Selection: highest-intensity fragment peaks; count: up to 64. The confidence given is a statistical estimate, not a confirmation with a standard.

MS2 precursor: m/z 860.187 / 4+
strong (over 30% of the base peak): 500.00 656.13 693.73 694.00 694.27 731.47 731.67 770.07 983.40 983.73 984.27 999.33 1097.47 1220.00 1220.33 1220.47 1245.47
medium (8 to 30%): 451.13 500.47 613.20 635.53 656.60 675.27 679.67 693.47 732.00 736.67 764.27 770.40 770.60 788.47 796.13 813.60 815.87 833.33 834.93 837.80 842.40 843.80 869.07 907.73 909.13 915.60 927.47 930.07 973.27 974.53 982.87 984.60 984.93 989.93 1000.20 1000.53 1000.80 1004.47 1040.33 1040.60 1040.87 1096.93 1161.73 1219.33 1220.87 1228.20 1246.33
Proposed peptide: [TMTpro]-FNK[TMTpro]DQQSAFYEILN[Deamidated]MPNLNEEQR (possible, 45%); alternatively [TMTpro]-FNK[TMTpro]DQQSAFYEILNMPN[Deamidated]LNEEQR (possible, 40%)
Same sequence; the site is what is uncertain.
Organism: Staphylococcus aureus; Precursor neutral mass: 3436.719 Da
Matched peaks (first sequence):
500.00 → b3 2+
675.27 → y5
736.67 → y12 2+
770.40 → y6-H2O
788.47 → y6
999.33 → y8
1000.20 → y8 M+1
1040.60 → b12 2+
1097.47 → b13 2+
1220.00 → b15 2+
1245.47 → y10
1246.33 → y10 M+1

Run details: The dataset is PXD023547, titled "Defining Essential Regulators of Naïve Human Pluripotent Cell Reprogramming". Sample from Homo sapiens. Conditions of this sample: material: pluripotent stem cell chromatin; extract: anti-PCGF3+5 chromatin immunoprecipitation (RIME). The proteins underwent trypsin digestion. The spectra come from Orbitrap Fusion Lumos, and fragmentation was by CID. Expect fragment mass errors of up to 0.5 m/z.